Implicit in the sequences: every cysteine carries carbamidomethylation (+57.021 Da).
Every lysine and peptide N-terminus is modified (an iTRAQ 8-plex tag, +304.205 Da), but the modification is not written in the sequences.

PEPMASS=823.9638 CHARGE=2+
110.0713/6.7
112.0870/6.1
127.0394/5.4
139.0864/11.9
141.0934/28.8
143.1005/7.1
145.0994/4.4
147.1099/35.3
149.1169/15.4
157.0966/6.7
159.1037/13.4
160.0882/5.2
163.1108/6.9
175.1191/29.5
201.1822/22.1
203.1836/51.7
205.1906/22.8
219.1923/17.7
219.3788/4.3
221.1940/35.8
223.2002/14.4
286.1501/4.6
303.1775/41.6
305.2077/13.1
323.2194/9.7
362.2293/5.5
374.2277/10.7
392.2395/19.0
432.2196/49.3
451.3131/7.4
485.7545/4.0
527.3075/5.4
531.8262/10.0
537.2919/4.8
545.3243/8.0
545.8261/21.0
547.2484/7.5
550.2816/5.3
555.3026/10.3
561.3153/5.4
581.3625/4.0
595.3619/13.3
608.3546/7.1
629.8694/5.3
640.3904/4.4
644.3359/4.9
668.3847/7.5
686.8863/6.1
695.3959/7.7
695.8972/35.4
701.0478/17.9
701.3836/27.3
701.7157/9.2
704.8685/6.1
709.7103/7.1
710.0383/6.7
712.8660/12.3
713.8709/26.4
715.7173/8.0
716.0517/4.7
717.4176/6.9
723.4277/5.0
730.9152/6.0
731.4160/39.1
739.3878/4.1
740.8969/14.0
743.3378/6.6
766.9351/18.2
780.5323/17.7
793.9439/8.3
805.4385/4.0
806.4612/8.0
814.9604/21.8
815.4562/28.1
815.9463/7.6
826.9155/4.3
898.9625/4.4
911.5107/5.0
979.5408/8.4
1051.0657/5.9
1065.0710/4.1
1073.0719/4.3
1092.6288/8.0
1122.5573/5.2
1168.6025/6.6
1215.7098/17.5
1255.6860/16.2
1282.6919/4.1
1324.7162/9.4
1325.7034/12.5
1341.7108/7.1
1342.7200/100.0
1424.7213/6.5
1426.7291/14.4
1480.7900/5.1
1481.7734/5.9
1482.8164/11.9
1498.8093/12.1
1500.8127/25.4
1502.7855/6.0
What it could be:
1) SYIKDEQR, probability 99%
Mods: only the fixed ones | Molecular formula: C58[13C]14H119N19[15N]2O22 | Calculated monoisotopic mass: 1645.9249 Da | Explained intensity: 22% | Protein match: Putative arylsulfatase B (C7M84_019351, A0A3R7LZ14) | Residues: 235-242 | Termini: one end was not made by the enzyme
Fragment annotation:
m/z 112.0870: imm R-NH3
m/z 175.1191: y1
m/z 286.1501: y2-NH3
m/z 303.1775: y2
m/z 392.2395: b1
m/z 432.2196: y3
m/z 527.3075: a2
m/z 537.2919: b2-H2O
m/z 547.2484: y4
m/z 555.3026: b2
m/z 608.3546: b5++
m/z 640.3904: a3
m/z 668.3847: b3
m/z 814.9604: prec-H2O++
m/z 815.4562: prec-NH3++
m/z 979.5408: y5
m/z 1092.6288: y6
m/z 1215.7098: b5
m/z 1255.6860: y7

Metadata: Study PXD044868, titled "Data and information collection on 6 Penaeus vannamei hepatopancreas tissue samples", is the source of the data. This one is from Penaeus vannamei. The proteins had been digested by trypsin. Spectra from Q Exactive HF.